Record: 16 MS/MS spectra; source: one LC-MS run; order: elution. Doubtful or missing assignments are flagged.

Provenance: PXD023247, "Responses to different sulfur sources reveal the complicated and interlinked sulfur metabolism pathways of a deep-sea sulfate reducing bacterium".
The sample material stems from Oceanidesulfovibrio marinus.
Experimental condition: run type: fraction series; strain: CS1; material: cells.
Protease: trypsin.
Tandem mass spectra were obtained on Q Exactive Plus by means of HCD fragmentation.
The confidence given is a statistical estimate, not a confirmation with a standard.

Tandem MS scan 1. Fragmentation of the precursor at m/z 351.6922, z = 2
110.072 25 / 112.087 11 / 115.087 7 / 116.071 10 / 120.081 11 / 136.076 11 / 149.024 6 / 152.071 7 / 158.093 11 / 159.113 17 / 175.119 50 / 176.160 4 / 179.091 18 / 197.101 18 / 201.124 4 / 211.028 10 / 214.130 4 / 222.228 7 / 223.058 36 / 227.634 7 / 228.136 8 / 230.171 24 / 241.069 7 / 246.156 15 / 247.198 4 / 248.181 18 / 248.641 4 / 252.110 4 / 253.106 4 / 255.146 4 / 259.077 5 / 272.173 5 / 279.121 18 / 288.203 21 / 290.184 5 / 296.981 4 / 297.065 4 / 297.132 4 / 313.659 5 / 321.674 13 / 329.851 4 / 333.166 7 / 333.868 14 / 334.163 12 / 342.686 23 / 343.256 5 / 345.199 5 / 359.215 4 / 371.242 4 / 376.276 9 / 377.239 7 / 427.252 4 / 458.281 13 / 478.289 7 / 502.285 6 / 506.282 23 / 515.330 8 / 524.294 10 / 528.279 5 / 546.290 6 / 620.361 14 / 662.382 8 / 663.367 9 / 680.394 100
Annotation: none
Potential peptides: no peptide assigned

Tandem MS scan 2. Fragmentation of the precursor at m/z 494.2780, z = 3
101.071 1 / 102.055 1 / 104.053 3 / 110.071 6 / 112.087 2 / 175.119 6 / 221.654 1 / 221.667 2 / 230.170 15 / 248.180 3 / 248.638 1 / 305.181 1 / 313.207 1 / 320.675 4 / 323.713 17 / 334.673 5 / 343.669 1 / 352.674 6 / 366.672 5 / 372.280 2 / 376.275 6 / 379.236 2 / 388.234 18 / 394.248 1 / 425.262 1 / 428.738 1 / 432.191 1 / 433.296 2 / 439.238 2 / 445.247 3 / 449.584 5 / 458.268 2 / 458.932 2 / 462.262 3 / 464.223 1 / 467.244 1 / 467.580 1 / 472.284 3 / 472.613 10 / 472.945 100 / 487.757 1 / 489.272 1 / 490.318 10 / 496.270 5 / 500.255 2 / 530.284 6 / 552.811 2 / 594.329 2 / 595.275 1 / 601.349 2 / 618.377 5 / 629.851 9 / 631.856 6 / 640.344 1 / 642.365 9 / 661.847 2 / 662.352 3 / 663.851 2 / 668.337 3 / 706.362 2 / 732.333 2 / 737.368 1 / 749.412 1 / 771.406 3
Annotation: 376.28 [y1+], 323.71 [y3++], 388.23 [y4++], 496.27 [y6++], 552.81 [y7++], 706.36 [b4+], 487.76 [y6-NH3++], 642.37 [b4-CH4SO+], 771.41 [b5-CH4SO+], 472.95 [prec-CH4SO+++], 102.06 [imm(E)], 104.05 [imm(M)], 112.09 [imm(R-NH3)], 230.17 [whole tag]
Potential peptides:
1. (tmt)-M(ox)LTDENRK(tmt) (0.55)

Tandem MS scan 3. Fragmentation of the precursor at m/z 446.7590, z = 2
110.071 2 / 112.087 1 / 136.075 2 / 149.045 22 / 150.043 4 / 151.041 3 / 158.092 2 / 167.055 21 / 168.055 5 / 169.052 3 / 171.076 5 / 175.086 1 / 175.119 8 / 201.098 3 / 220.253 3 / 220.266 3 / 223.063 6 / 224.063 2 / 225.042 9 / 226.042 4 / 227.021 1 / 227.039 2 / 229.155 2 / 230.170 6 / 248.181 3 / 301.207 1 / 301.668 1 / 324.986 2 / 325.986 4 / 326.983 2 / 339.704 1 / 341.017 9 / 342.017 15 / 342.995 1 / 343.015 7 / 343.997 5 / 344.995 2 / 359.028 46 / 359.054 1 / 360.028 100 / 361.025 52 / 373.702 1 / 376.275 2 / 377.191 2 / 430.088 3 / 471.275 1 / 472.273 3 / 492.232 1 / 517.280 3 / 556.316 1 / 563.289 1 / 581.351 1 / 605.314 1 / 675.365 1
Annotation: none
Potential peptides: no confident match

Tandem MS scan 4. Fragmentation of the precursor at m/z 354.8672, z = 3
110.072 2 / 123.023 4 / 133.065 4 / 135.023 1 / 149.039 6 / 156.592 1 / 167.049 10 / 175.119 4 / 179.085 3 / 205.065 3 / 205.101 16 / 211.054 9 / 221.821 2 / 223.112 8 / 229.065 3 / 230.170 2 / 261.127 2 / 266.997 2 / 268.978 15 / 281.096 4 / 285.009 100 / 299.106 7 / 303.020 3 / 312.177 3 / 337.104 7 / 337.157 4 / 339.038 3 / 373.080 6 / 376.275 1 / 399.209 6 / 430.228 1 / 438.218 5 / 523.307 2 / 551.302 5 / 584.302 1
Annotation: none
Potential peptides: none found

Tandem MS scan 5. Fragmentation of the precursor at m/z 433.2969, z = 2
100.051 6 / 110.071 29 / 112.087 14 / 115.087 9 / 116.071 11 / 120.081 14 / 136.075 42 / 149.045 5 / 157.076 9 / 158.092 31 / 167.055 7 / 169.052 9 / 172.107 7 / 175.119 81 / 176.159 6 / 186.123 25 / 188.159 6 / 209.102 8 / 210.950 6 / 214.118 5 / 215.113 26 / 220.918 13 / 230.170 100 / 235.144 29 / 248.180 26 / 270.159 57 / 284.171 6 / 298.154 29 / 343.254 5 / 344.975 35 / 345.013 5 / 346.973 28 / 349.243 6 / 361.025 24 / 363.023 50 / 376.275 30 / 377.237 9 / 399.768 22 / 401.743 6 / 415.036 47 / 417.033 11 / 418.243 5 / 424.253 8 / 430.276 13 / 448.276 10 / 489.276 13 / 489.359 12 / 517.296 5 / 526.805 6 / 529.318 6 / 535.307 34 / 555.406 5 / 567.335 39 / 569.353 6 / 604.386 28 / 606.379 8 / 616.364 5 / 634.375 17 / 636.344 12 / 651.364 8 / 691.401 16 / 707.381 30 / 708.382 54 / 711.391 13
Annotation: none
Potential peptides: unassigned

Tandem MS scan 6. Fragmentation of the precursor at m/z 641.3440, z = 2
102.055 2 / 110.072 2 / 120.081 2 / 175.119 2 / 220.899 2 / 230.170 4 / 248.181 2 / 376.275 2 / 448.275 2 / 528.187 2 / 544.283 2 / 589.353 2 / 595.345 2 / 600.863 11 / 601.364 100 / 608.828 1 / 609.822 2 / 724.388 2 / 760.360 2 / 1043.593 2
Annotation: none
Potential peptides: no confident match

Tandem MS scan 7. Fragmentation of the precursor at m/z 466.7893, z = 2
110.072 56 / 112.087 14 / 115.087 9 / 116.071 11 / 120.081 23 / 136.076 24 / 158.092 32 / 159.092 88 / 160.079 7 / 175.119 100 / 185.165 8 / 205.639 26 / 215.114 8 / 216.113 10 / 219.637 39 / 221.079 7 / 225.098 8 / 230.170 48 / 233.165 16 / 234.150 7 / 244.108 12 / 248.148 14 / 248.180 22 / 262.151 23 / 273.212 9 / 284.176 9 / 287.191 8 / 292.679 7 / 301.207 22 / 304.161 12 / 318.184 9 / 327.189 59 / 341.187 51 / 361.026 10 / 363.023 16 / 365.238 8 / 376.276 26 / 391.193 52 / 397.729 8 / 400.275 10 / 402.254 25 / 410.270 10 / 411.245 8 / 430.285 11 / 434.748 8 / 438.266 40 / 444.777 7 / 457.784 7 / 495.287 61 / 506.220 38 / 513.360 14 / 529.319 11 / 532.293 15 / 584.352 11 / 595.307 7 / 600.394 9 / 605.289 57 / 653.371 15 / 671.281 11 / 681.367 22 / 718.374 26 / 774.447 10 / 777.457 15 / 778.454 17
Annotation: 175.12 [y1+], 287.19 [b1+], 400.28 [b2+], 513.36 [b3+], 600.39 [b4+], 158.09 [y1-NH3+], 215.11 [y2-NH3+], 457.78 [prec-H2O++], 112.09 [imm(R-NH3)], 230.17 [whole tag]
Potential peptides:
1. (tmt)-GLLSTGR (0.75)
Apparently also in the isolation window: (tmt)-AHGWIVDSER [z=3] - 304.16 [y2+], 391.19 [y3+], 438.27 [b2+], 495.29 [b3+], 506.22 [y4+], 605.29 [y5+], 681.37 [b4+], 718.37 [y6+]

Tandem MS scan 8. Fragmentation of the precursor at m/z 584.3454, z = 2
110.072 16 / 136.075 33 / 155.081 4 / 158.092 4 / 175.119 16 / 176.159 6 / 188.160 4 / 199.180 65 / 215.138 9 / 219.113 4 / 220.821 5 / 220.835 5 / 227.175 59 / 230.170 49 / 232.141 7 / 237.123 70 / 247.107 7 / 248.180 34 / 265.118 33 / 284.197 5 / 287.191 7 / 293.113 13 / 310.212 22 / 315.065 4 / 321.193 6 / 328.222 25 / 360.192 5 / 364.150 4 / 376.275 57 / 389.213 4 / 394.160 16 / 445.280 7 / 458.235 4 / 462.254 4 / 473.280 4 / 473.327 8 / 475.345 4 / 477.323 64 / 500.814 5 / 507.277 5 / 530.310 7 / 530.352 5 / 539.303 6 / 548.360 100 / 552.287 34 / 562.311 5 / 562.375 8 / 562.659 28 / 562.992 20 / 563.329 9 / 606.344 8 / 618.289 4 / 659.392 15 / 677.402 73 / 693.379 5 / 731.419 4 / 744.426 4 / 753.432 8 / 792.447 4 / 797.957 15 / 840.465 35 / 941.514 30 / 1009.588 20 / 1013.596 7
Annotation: none
Potential peptides: no confident match
Several fragments fit a peptide of similar m/z: (tmt)-GGYVSVK(tmt) [z=2] - 376.28 [y1+], 475.35 [y2+], 507.28 [b3+], 562.38 [y3+], 606.34 [b4+], 693.38 [b5+], 792.45 [b6+]

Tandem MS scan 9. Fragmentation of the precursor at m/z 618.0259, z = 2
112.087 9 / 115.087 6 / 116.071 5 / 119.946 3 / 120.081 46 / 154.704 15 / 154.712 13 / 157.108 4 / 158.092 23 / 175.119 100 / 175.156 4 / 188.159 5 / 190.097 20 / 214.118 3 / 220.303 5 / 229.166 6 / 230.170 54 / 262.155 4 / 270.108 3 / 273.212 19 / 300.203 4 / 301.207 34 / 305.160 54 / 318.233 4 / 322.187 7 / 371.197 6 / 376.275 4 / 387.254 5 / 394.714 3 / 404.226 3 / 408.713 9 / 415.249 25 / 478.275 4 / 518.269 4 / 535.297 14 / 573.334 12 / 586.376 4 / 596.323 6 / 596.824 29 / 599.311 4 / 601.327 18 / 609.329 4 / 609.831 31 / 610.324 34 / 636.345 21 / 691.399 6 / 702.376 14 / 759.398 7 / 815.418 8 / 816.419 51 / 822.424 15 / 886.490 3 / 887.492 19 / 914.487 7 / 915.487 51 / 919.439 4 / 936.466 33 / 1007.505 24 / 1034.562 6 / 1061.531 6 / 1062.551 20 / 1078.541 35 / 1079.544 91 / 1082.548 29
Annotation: none
Potential peptides: none found

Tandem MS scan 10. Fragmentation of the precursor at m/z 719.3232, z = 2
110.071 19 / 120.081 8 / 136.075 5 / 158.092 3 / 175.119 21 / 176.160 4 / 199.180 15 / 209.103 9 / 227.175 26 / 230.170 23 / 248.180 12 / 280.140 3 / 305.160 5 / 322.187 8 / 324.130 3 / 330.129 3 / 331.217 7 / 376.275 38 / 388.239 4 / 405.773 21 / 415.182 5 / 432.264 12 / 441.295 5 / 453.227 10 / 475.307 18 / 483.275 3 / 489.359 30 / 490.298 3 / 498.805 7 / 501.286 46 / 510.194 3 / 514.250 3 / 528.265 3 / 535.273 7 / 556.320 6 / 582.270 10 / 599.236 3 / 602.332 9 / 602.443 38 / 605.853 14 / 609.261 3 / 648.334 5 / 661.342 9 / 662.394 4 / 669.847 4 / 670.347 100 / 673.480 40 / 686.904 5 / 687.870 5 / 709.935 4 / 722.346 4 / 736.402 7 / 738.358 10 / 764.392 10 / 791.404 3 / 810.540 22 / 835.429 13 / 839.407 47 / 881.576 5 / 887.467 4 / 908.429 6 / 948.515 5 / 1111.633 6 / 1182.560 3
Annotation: none
Potential peptides: no reliable match

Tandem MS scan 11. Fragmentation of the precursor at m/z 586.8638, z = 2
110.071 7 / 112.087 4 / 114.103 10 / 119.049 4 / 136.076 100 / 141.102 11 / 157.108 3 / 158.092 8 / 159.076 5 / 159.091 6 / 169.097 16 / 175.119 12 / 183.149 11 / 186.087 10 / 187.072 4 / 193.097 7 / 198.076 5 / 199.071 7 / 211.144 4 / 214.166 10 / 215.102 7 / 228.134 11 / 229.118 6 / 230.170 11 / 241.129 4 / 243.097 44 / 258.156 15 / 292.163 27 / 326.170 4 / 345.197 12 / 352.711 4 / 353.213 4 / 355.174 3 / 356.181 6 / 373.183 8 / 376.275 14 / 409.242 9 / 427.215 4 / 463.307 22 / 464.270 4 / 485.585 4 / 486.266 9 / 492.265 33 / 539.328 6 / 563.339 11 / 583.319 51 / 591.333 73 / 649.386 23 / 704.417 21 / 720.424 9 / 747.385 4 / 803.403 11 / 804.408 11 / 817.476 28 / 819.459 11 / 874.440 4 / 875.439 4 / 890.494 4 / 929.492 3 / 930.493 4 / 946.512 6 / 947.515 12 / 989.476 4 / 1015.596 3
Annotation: none
Potential peptides: unknown

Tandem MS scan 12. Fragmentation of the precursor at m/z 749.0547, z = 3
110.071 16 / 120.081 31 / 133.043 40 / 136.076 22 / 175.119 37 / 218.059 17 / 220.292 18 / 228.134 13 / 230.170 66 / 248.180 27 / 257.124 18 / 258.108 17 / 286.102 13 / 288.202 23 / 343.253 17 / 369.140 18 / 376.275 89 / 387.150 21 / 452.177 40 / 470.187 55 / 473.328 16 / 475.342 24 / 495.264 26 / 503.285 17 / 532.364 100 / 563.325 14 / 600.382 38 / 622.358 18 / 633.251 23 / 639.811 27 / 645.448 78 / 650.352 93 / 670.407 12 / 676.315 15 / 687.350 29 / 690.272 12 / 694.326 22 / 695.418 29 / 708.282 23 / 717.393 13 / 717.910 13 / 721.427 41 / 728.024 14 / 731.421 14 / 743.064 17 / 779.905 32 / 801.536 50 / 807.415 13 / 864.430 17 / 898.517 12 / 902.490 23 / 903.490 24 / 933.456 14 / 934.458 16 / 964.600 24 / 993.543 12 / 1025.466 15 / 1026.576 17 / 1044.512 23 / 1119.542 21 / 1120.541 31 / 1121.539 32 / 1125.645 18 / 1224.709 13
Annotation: none
Potential peptides: unassigned
Several fragments fit a peptide of similar m/z: (tmt)-M(ox)ETSLGC(cam)VGC(cam)GNMGAAILR [z=3] - 175.12 [y1+], 288.20 [y2+], 600.38 [y6+], 694.33 [b4+], 731.42 [y7+], 807.42 [b5+], 864.43 [b6+], 902.49 [y9+], 1119.54 [y11+]

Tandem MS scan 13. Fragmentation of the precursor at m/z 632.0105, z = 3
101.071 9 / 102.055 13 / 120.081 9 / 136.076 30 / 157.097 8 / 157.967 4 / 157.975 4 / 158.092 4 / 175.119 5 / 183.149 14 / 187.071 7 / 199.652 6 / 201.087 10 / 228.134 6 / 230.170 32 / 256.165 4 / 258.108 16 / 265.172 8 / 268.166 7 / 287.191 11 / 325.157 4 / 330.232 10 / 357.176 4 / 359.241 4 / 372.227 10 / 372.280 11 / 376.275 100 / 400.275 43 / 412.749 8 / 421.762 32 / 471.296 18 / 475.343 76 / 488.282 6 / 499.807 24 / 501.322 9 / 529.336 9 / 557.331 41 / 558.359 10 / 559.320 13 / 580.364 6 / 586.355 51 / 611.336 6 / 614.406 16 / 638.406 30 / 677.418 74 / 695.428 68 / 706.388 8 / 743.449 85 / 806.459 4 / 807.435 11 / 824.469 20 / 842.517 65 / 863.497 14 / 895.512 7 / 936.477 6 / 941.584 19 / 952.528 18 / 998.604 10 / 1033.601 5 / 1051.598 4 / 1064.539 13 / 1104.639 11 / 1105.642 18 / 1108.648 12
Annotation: none
Potential peptides: unassigned
Several fragments fit a peptide of similar m/z: (tmt)-TIGLEVVGAEGYVK(tmt) [z=3] - 376.28 [y1+], 475.34 [y2+], 501.32 [b3+], 614.41 [b4+], 638.41 [y3+], 695.43 [y4+], 743.45 [b5+], 824.47 [y5+], 842.52 [b6+], 895.51 [y6+], 941.58 [b7+], 952.53 [y7+], 998.60 [b8+], 1051.60 [y8+]

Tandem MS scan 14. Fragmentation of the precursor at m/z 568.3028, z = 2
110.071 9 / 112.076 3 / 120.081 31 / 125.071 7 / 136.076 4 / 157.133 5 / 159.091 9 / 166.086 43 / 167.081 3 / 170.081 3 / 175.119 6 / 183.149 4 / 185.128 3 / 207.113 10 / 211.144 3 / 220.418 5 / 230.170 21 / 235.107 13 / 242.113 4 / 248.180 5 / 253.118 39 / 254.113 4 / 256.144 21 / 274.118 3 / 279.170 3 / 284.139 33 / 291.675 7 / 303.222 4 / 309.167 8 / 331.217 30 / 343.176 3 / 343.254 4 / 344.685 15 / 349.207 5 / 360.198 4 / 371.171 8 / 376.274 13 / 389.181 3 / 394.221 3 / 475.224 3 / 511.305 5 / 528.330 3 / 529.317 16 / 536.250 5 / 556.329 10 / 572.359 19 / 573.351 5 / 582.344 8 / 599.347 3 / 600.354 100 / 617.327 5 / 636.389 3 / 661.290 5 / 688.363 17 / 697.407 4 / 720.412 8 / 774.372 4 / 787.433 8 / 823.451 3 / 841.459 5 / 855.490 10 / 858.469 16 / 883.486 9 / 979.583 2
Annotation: 166.09 [y1+], 253.12 [y2+], 536.25 [y4+], 331.22 [b1+], 529.32 [b3+], 600.35 [b4+], 697.41 [b5+], 883.49 [b6+], 235.11 [y2-H2O+], 511.31 [b3-H2O+], 582.34 [b4-H2O+], 303.22 [a1+], 572.36 [a4+], 855.49 [a6+], 256.14 [int. PW-CO], 274.12 [int. WS], 284.14 [int. PW], 371.17 [int. PWS], 120.08 [imm(F)], 159.09 [imm(W)], 230.17 [whole tag]
Potential peptides:
1. (tmt)-TPTAPWSF (0.90)
Calculated mass: 1134.5913 Da
Explained intensity: 64%
Backbone bonds with an ion: 6 of 7
Residues the ladder does not order: P2-T3
Apparently also in the isolation window: (tmt)-EITFPIIADDQGR [z=3] - 175.12 [y1+], 360.20 [y3+], 475.22 [y4+], 661.29 [y6+], 720.41 [b4+], 774.37 [y7+]

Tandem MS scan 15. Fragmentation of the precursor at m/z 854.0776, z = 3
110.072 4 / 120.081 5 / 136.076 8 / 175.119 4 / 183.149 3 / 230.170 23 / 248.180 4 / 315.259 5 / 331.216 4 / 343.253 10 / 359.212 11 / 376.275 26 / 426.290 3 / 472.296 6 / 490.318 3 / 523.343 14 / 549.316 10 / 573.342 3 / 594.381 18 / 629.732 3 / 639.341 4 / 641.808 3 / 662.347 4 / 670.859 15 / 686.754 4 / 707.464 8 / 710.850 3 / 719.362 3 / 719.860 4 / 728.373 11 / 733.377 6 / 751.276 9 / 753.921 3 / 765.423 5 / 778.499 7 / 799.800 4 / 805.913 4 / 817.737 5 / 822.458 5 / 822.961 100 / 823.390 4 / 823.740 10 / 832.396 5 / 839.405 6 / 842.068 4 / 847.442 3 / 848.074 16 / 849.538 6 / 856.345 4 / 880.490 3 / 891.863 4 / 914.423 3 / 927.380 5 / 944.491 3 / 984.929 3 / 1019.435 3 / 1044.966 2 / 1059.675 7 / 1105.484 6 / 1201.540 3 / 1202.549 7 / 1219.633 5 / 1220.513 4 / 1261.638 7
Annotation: none
Potential peptides: unknown

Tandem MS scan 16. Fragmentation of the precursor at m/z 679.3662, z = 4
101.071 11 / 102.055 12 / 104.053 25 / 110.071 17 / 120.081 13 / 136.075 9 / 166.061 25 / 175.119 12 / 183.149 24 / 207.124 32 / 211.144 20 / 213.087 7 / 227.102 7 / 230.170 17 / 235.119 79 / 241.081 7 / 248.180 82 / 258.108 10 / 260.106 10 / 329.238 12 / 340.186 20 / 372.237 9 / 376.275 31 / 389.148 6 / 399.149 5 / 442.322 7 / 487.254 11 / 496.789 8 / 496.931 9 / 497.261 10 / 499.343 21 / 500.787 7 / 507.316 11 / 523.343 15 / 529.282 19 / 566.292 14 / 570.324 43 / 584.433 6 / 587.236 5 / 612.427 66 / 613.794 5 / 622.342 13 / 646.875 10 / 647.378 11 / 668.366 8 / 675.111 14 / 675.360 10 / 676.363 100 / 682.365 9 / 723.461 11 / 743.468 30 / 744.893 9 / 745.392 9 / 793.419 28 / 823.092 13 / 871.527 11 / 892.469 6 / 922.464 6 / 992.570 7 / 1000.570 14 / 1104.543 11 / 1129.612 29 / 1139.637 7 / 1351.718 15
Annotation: none
Potential peptides: no confident match